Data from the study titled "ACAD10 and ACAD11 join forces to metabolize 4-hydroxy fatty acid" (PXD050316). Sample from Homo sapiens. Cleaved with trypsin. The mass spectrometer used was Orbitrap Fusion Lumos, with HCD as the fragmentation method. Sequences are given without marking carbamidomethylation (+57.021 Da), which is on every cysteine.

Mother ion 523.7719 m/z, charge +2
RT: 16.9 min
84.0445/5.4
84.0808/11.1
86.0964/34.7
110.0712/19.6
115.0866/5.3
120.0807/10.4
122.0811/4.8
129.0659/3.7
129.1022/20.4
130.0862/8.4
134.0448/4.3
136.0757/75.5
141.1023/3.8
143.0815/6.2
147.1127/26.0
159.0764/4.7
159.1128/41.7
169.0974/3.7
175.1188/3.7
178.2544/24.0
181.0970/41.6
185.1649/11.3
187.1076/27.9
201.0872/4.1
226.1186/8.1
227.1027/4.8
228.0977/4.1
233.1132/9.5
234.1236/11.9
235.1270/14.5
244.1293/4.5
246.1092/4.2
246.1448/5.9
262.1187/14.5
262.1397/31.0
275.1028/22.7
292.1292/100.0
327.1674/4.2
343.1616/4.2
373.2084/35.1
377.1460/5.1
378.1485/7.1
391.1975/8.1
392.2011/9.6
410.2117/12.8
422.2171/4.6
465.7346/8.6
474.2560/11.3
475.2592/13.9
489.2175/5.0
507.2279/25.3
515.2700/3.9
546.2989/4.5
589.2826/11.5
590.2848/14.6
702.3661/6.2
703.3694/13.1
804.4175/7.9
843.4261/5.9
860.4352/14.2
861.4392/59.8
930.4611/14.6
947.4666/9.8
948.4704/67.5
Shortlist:
* VSGTLDTPEK	99%
Modified residues: none | Formula: C44H75N11O18 | Matched intensity: 29% | Protein's organism: Homo sapiens | Order taken from the database: P8-E9
Ions assigned: 159.11 = a2; 373.21 = y3; 86.10 = imm(L/I); 187.11 = b2; 147.11 = y1; 129.10 = y1-H2O; 860.44 = y8; 589.28 = y5; 474.26 = y4; 84.08 = imm(K-NH3); 947.47 = y9; 130.09 = y1-NH3; 226.12 = b3-H2O; 702.37 = y6; 84.04 = imm(E-H2O); 244.13 = b3; 327.17 = b4-H2O; 246.11 = int SGT; 228.10 = int SGT-H2O; 169.10 = b2-H2O